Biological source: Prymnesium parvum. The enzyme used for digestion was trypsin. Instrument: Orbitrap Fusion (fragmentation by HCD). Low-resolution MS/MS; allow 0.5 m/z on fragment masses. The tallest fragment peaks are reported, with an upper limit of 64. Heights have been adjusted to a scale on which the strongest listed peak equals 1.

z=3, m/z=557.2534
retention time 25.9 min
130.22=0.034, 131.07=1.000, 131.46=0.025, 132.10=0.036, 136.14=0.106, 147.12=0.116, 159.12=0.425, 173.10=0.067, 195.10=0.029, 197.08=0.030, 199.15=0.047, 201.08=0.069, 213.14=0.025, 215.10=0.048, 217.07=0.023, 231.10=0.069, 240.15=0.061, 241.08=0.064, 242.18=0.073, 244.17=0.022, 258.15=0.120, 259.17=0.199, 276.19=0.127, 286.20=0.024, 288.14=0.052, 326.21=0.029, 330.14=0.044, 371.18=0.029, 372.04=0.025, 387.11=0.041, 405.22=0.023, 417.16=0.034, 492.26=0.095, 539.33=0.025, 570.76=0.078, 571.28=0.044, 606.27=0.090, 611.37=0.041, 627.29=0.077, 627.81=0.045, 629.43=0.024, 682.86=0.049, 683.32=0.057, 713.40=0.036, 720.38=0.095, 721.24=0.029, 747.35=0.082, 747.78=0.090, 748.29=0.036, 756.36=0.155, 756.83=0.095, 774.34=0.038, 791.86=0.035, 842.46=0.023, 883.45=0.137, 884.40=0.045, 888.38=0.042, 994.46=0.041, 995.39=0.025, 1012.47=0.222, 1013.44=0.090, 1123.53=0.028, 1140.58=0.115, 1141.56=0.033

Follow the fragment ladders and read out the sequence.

Precursor m/z 557.2534 at 3+ works out to 1668.738 Da neutral mass.

With water plus a proton (19.018) as the starting point, the y ladder from the C-terminus reads:
y1 147.12: +128.10 = K/Q
y2 276.19: +129.07 = E
y3 405.22: +129.03 = E
y4 492.26: +87.04 = S
y5 606.27: +114.01 = N
y6 720.38: +114.11 = N
y7 883.45: +163.07 = Y
y8 1012.47: +129.02 = E
y9 1140.58: +128.11 = K/Q
Final y -> MH+: 529.17 = a gap, not read here

Series: b; read from: N-terminus; start: a proton (1.007):
b2 159.12: +158.11 = a gap that may be A + S, or G + T (this step gives no order)
b3 288.14: +129.02 = E
b4 417.16: +129.02 = E

Joining the ladders at b 417.16 and y 1140.58: 113.01 = L/I

Result: [gap 158.11]EEL(K/Q)EYNNSEE(K/Q), incomplete where a mass is shown. I and L are not distinguished.

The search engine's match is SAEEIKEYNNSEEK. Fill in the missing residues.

SA accounts for the 158.11 gap (calc. 158.069).
Whole peptide: calculated 1668.748 Da, measured 1668.738.

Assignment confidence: very strong
Peak annotations: 131.07 a2; 159.12 b2; 1012.47 y8; 259.17 y2-NH3; 756.36 y12^2+; 883.45 y7; 276.19 y2; 258.15 y2-H2O; 147.12 y1; 1140.58 y9; 136.14 imm(Y); 720.38 y6; 492.26 y4; 606.27 y5; 1013.44 y8 isotope; 747.35 y12-H2O^2+; 570.76 y9^2+; 627.29 y10^2+; 288.14 b3; 884.40 y7 isotope; 994.46 y8-H2O; 791.86 y13^2+; 417.16 b4; 1141.56 y9 isotope; 721.24 y6 isotope; 1123.53 y9-NH3; 405.22 y3